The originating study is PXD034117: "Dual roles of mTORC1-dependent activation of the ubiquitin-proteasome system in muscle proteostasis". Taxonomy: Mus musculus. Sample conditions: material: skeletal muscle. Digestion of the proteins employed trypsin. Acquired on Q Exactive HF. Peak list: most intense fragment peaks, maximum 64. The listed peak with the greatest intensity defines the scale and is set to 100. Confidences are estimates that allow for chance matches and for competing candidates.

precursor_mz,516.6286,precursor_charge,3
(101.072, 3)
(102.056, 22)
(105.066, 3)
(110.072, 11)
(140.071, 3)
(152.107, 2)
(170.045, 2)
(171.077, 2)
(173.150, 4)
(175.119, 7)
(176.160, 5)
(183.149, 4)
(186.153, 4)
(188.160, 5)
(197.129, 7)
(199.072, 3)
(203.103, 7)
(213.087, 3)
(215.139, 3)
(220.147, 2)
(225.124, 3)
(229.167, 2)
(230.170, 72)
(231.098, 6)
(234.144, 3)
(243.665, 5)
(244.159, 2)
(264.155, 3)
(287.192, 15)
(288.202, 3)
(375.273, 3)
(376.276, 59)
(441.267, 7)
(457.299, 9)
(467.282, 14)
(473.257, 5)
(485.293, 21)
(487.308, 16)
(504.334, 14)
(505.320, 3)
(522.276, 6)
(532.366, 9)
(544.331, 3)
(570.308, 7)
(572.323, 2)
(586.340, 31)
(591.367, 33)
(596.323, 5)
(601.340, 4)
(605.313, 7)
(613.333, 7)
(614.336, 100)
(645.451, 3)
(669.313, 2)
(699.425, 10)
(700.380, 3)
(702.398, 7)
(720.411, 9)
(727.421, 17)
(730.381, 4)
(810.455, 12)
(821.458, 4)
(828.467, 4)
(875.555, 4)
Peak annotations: b4 at 614.336; tag ion at 230.170; y1 at 376.276; y3 at 591.367; a4 at 586.340; imm(E) at 102.056; b3 at 485.293; b5 at 727.421; y2-NH3 at 487.308; b1 at 287.192; y2 at 504.334; b3-H2O at 467.282; b6-H2O at 810.455; a5 at 699.425; a3 at 457.299; y4 at 720.411; y4-H2O at 702.398; int. LT-H2O at 197.129; int. TE-CO at 203.103; int. TE at 231.098; b4-H2O at 596.323; y5 at 821.458; b6 at 828.467; int. TE-H2O at 213.087; imm(Q) at 101.072; int. LT at 215.139; y2-NH3++ at 244.159
Candidate peptides:
1. [TMT6plex]-GPTELTESQK[TMT6plex]	99%
PTMs: a TMT 6/10/11-plex tag on the N-terminus and a TMT 6/10/11-plex tag on K10
Molecular formula: C61[13C]8H116N14[15N]2O23
Precursor error: +2.0 ppm
Cleavages seen: 8 of 9
Protein: Titin (Ttn, A2ASS6)
Residues: 9757-9766
Taxon: Mus musculus
Residues whose order the peaks leave open: P2-T3